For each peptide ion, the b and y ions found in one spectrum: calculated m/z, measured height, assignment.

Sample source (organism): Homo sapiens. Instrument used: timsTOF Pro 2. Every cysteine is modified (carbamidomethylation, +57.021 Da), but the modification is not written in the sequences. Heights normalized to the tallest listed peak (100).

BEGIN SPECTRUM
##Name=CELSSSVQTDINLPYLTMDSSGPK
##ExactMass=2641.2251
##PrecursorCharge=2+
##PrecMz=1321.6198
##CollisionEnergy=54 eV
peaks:
(403.165, 53) "b_3";
(475.251, 42) "y_5";
(490.197, 67) "b_4";
(590.278, 47) "y_6";
(664.261, 44) "b_6";
(721.319, 61) "y_7";
(763.329, 56) "b_7";
(822.366, 81) "y_8";
(891.388, 54) "b_8";
(935.450, 82) "y_9";
(992.435, 48) "b_9";
(1098.514, 36) "y_10";
(1107.462, 57) "b_10";
(1195.566, 100) "y_11";
(1220.546, 66) "b_11";
(1308.650, 40) "y_12";
(1334.589, 53) "b_12";
(1422.693, 21) "y_13";
(1447.673, 82) "b_13"
END SPECTRUM

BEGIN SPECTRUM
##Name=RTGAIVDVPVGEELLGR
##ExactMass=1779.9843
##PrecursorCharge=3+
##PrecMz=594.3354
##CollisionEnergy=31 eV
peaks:
(345.224, 5) "y_3";
(357.201, 33) "b_7^2";
(386.215, 25) "b_4";
(387.211, 17) "y_7^2";
(406.735, 32) "b_8^2";
(455.261, 40) "b_9^2";
(458.309, 20) "y_4";
(485.272, 61) "y_9^2";
(499.299, 29) "b_5";
(504.795, 2) "b_10^2";
(587.351, 48) "y_5";
(598.367, 30) "b_6";
(713.394, 85) "b_7";
(716.394, 49) "y_6";
(773.415, 100) "y_7";
(775.433, 19) "b_15^2";
(812.462, 82) "b_8";
(872.484, 19) "y_8";
(969.536, 60) "y_9";
(1008.584, 16) "b_10";
(1068.605, 16) "y_10";
(1183.632, 20) "y_11";
(1466.821, 2) "y_14"
END SPECTRUM

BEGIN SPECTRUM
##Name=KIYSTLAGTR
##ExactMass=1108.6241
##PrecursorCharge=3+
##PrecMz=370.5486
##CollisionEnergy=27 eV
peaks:
(333.188, 42) "y_3";
(389.229, 26) "b_7^2";
(404.225, 100) "y_4";
(405.250, 14) "b_3";
(492.282, 29) "b_4";
(517.309, 16) "y_5";
(593.329, 26) "b_5";
(618.357, 20) "y_6";
(705.389, 13) "y_7"
END SPECTRUM

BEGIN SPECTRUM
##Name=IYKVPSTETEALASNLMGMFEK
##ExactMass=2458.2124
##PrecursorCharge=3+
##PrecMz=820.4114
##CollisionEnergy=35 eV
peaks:
(423.224, 36) "y_3";
(504.318, 39) "b_4";
(528.746, 58) "y_9^2";
(554.264, 43) "y_4";
(564.265, 55) "y_10^2";
(574.795, 53) "b_10^2";
(610.314, 57) "b_11^2";
(611.286, 98) "y_5";
(656.325, 48) "y_12^2";
(666.856, 60) "b_12^2";
(688.403, 50) "b_6";
(702.374, 74) "b_13^2";
(742.326, 19) "y_6";
(745.891, 100) "b_14^2";
(835.892, 61) "y_15^2";
(855.410, 32) "y_7";
(886.416, 43) "y_16^2";
(924.974, 52) "b_17^2";
(953.485, 46) "b_18^2";
(969.453, 40) "y_8";
(1019.005, 45) "b_19^2";
(1019.541, 23) "b_9";
(1056.485, 43) "y_9";
(1092.539, 41) "b_20^2";
(1127.522, 24) "y_10";
(1148.583, 44) "b_10";
(1157.061, 47) "b_21^2";
(1219.620, 48) "b_11";
(1240.606, 13) "y_11";
(1311.644, 22) "y_12";
(1332.705, 37) "b_12"
END SPECTRUM

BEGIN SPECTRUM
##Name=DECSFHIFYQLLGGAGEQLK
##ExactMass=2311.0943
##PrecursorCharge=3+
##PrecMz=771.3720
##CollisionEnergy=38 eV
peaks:
(245.077, 22) "b_2";
(574.320, 11) "y_5";
(600.245, 20) "b_9^2";
(645.357, 6) "y_6";
(664.274, 21) "b_10^2";
(702.378, 34) "y_7";
(720.816, 16) "b_11^2";
(759.400, 100) "y_8";
(776.267, 21) "b_6";
(872.484, 36) "y_9";
(889.351, 26) "b_7";
(985.568, 9) "y_10";
(1036.419, 9) "b_8";
(1083.502, 19) "b_19^2";
(1113.626, 8) "y_11";
(1199.483, 17) "b_9";
(1327.541, 8) "b_10";
(1440.625, 11) "b_11"
END SPECTRUM

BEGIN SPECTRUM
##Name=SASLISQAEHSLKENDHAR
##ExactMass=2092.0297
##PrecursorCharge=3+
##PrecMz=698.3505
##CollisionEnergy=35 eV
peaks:
(246.108, 7) "b_3";
(472.277, 58) "b_5";
(559.309, 62) "b_6";
(811.388, 56) "y_14^2";
(867.930, 44) "y_15^2";
(959.966, 66) "b_18^2";
(967.988, 100) "y_17^2"
END SPECTRUM

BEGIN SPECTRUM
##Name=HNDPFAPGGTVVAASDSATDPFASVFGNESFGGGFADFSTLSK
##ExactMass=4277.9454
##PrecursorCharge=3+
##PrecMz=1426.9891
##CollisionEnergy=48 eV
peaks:
(347.229, 37) "y_3";
(448.277, 50) "y_4";
(535.309, 36) "y_5";
(596.791, 51) "b_12^2";
(682.294, 13) "b_6";
(797.404, 34) "y_7";
(868.441, 22) "y_8";
(1015.509, 60) "y_9";
(1072.531, 33) "y_10";
(1077.990, 26) "b_22^2";
(1129.552, 10) "y_11";
(1185.058, 36) "y_23^2";
(1186.574, 18) "y_12";
(1206.559, 47) "b_25^2";
(1263.612, 33) "b_13";
(1334.649, 28) "b_14";
(1421.681, 5) "b_15";
(1429.643, 100) "y_28^2";
(1430.146, 44) "b_29^2";
(1536.708, 28) "b_16"
END SPECTRUM

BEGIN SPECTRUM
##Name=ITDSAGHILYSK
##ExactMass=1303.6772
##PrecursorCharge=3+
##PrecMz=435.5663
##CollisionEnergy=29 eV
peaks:
(234.145, 54) "y_2";
(397.208, 86) "y_3";
(398.203, 82) "b_8^2";
(510.292, 100) "y_4";
(545.780, 34) "y_10^2";
(623.376, 76) "y_5";
(682.315, 68) "b_7";
(760.435, 39) "y_6";
(795.400, 92) "b_8";
(817.457, 72) "y_7";
(888.494, 60) "y_8";
(975.526, 42) "y_9";
(1090.553, 47) "y_10"
END SPECTRUM

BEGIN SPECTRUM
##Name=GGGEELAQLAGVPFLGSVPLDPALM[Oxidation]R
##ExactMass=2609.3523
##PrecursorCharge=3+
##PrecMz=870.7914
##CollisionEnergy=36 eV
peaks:
(416.223, 46) "y_7^2";
(464.750, 70) "y_8^2";
(543.241, 7) "b_6";
(603.328, 30) "y_5";
(614.278, 57) "b_7";
(718.355, 45) "y_6";
(742.337, 52) "b_8";
(764.913, 59) "y_14^2";
(855.421, 41) "b_9";
(926.458, 44) "b_10";
(928.492, 100) "y_8";
(1082.548, 34) "b_12";
(1114.593, 38) "y_10"
END SPECTRUM

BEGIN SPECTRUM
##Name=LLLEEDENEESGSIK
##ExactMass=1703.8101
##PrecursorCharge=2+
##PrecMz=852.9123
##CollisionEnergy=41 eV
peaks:
(469.302, 89) "b_4";
(491.282, 100) "y_5";
(620.325, 85) "y_6";
(992.453, 78) "y_9";
(1085.500, 75) "b_9";
(1107.480, 81) "y_10";
(1236.523, 80) "y_11";
(1478.649, 73) "y_13"
END SPECTRUM

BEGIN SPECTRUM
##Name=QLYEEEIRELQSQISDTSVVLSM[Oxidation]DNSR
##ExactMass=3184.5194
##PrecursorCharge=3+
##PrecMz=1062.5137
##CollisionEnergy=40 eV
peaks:
(262.151, 65) "y_2";
(491.221, 33) "y_4";
(518.758, 44) "y_9^2";
(534.256, 42) "b_4";
(562.274, 38) "y_10^2";
(638.256, 64) "y_5";
(713.828, 60) "y_13^2";
(716.359, 53) "b_11^2";
(725.288, 38) "y_6";
(759.875, 72) "b_12^2";
(770.370, 28) "y_14^2";
(792.341, 22) "b_6";
(834.399, 100) "y_15^2";
(838.372, 53) "y_7";
(880.447, 37) "b_14^2";
(923.963, 66) "b_15^2";
(937.441, 54) "y_8";
(941.944, 44) "y_17^2";
(981.476, 51) "b_16^2";
(1036.509, 31) "y_9";
(1061.526, 66) "b_8";
(1063.008, 33) "y_19^2";
(1075.516, 65) "b_18^2";
(1123.541, 23) "y_10";
(1125.050, 57) "b_19^2";
(1141.058, 11) "y_20^2";
(1174.584, 57) "b_20^2";
(1224.589, 20) "y_11";
(1231.126, 33) "b_21^2";
(1262.121, 62) "y_22^2";
(1303.653, 26) "b_10";
(1326.643, 37) "y_23^2";
(1339.616, 33) "y_12";
(1426.648, 20) "y_13";
(1462.695, 38) "b_25^2";
(1646.802, 72) "b_13"
END SPECTRUM